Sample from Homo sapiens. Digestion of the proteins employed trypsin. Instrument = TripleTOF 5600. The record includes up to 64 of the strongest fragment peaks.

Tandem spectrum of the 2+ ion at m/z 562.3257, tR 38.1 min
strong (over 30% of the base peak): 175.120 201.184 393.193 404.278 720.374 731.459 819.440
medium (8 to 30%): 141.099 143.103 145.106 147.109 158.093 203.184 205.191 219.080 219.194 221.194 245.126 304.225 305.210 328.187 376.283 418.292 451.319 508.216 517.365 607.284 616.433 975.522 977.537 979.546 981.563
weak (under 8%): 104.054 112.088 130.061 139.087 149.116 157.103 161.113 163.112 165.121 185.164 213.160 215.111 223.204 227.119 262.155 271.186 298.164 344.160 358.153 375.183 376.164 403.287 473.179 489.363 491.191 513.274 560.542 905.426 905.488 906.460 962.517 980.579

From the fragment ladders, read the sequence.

Precursor (2+) at m/z 562.3257: neutral mass 1122.637 Da.

Take water plus a proton (19.018) as the start and read the y series from the C-terminus:
y1 175.120: +156.102 = R
y2 262.155: +87.035 = S
y3 393.193: +131.038 = M
y4 508.216: +115.023 = D
y5 607.284: +99.068 = V
y6 720.374: +113.090 = L/I
From the end of the y ladder to the whole peptide (MH+): 403.27 = V with the terminal +304.21

Series: b; read from: N-terminus; start: a proton (1.007):
b1 404.278: +403.271 = V with the terminal +304.21
b2 517.365: +113.087 = L/I
b3 616.433: +99.068 = V
b4 731.459: +115.026 = D
What is left from the last b ion to MH+ less water: 374.17 = a gap, not read here

The match is (itraq8)-VLVDMSR (calculated mass 1122.637 Da). The steps do not tell L from I, so the letters chosen there are not shown by the ladders.

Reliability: 99%
Identified fragments: 175.12 = y_1+ | 262.16 = y_2+ | 393.19 = y_3+ | 508.22 = y_4+ | 607.28 = y_5+ | 720.37 = y_6+ | 404.28 = b_1+ | 517.37 = b_2+ | 616.43 = b_3+ | 731.46 = b_4+ | 158.09 = y_1-NH3+ | 245.13 = y_2-NH3+ | 375.18 = y_3-H2O+ | 376.16 = y_3-NH3+ | 491.19 = y_4-NH3+ | 376.28 = a_1+ | 489.36 = a_2+ | 185.16 = LV-CO internal | 213.16 = LV internal | 219.08 = MS internal | 328.19 = LVD internal | 104.05 = M immonium | 112.09 = R-NH3 immonium | 305.21 = intact tag